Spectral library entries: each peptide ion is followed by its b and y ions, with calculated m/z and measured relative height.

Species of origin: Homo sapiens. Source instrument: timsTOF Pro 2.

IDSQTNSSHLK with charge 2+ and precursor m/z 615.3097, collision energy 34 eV
484.288;100% <y(4)>
571.320;72% <y(5)>
786.410;64% <y(7)>
914.469;23% <y(8)>
970.422;64% <b(9)>
1001.501;69% <y(9)>
1116.528;42% <y(10)>

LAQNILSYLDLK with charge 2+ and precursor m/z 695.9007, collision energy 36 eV
260.197;47% <y(2)>
375.224;54% <y(3)>
427.230;42% <b(4)>
488.308;44% <y(4)>
540.314;41% <b(5)>
651.371;32% <y(5)>
653.398;32% <b(6)>
738.403;100% <y(6)>
740.430;46% <b(7)>
851.487;72% <y(7)>
903.493;45% <b(8)>
964.571;56% <y(8)>
1078.614;24% <y(9)>
1206.673;27% <y(10)>
1277.710;50% <y(11)>

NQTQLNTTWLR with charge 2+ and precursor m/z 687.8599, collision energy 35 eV
243.109;70% <b(2)>
288.203;100% <y(2)>
344.156;36% <b(3)>
472.215;65% <b(4)>
575.330;16% <y(4)>
676.378;78% <y(5)>
790.421;75% <y(6)>
903.505;51% <y(7)>
1031.563;52% <y(8)>
1132.611;84% <y(9)>

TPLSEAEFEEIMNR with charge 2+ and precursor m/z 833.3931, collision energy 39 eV
199.108;70% <b(2)>
289.162;46% <y(2)>
312.192;40% <b(3)>
399.224;100% <b(4)>
420.202;51% <y(3)>
528.266;42% <b(5)>
533.286;80% <y(4)>
599.304;45% <b(6)>
662.329;54% <y(5)>
728.346;29% <b(7)>
791.372;52% <y(6)>
938.440;19% <y(7)>
1004.457;29% <b(9)>
1067.483;42% <y(8)>
1133.500;30% <b(10)>
1138.520;56% <y(9)>
1246.584;25% <b(11)>
1267.562;48% <y(10)>
1354.594;26% <y(11)>
1377.624;27% <b(12)>
1467.678;25% <y(12)>

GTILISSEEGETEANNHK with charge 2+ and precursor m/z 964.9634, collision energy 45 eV
385.245;34% <b(4)>
498.329;70% <b(5)>
583.295;47% <y(5)>
585.361;100% <b(6)>
672.393;36% <b(7)>
712.337;34% <y(6)>
801.435;61% <b(8)>
813.385;52% <y(7)>
930.478;57% <b(9)>
999.449;67% <y(9)>
1128.492;40% <y(10)>
1344.566;66% <y(12)>
1431.598;70% <y(13)>

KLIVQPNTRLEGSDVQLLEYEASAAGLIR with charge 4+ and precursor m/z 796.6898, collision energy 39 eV
288.203;42% <y(2)>
458.309;28% <y(4)>
529.346;49% <y(5)>
582.397;67% <b(5)>
600.383;58% <y(6)>
675.399;84% <b(12)^2>
687.415;100% <y(7)>
718.915;75% <b(13)^2>
758.452;80% <y(8)>
776.428;35% <b(14)^2>
825.962;73% <b(15)^2>
887.495;67% <y(9)>
889.992;67% <b(16)^2>
946.492;81% <y(18)^2>
946.534;56% <b(17)^2>
1003.076;54% <b(18)^2>
1050.558;57% <y(10)>
1067.555;58% <y(20)^2>
1067.597;69% <b(19)^2>
1149.129;57% <b(20)^2>
1179.600;44% <y(11)>
1292.684;43% <y(12)>

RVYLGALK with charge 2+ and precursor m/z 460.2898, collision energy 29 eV
256.177;46% <b(2)>
388.255;100% <y(4)>
419.240;60% <b(3)>
532.324;40% <b(4)>
589.346;54% <b(5)>
660.383;89% <b(6)>
773.467;89% <b(7)>